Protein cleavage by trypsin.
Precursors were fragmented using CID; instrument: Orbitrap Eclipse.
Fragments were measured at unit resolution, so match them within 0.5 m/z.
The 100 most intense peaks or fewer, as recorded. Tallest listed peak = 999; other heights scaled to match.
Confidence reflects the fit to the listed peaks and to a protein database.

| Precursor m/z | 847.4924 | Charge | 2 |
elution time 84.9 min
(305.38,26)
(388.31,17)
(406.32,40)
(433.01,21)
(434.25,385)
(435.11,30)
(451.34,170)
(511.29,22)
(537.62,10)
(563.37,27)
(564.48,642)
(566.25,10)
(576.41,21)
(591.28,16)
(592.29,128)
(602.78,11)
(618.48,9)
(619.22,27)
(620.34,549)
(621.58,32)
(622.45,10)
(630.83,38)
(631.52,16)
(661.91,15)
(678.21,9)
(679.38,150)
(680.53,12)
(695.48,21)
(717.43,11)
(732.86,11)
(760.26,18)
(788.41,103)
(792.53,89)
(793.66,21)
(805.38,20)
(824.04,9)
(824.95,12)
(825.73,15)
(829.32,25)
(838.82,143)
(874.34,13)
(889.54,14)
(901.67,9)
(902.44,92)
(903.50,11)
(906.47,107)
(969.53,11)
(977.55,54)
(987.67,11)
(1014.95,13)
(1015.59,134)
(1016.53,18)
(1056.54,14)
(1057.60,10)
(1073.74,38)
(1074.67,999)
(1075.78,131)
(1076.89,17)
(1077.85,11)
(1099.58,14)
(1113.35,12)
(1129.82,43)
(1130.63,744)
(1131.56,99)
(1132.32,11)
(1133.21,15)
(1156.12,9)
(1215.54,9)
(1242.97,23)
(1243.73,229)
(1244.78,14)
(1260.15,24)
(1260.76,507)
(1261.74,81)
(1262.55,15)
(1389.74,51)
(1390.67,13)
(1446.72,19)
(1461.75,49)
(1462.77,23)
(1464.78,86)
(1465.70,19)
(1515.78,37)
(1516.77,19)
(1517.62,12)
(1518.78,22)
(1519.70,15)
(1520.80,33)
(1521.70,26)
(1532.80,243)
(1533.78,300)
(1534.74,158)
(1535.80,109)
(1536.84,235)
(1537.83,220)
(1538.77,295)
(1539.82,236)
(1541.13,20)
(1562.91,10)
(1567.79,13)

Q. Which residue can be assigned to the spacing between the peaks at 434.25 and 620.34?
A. Gap 186.09: tryptophan (W), residue mass 186.08.

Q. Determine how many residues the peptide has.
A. 9 residues.

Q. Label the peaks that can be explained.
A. 451.34: y(1) +K[+304.2071], 564.48: y(2) +L, 679.38: y(3) +D, 792.53: y(4) +L, 906.47: y(5) +N, 977.55: y(6) +A, 1074.67: y(7) +P, 1260.76: y(8) +W, 630.83: y(8)²⁺, 434.25: b(1) +[+304.2071]-E, 620.34: b(2) +W, 788.41: b(4) +PA, 902.44: b(5) +N, 1015.59: b(6) +L, 1130.63: b(7) +D, 406.32: a(1), 592.29: a(2), 1243.73: b(8) or y(8)-NH3, 838.82: parent-H2O²⁺, 435.11: b(1) iso1, 680.53: y(3) iso1, 793.66: y(4) iso1, 903.50: b(5) iso1, 1016.53: b(6) iso1, 1075.78: y(7) iso1, 1131.56: b(7) iso1, 1261.74: y(8) iso1

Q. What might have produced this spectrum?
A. [+304.2071]-EWPANLDLK[+304.2071] [0.99]

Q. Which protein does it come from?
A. Carbamoyl-phosphate synthase [ammonia], mitochondrial (Cps1, Q8C196), residues 832 to 840.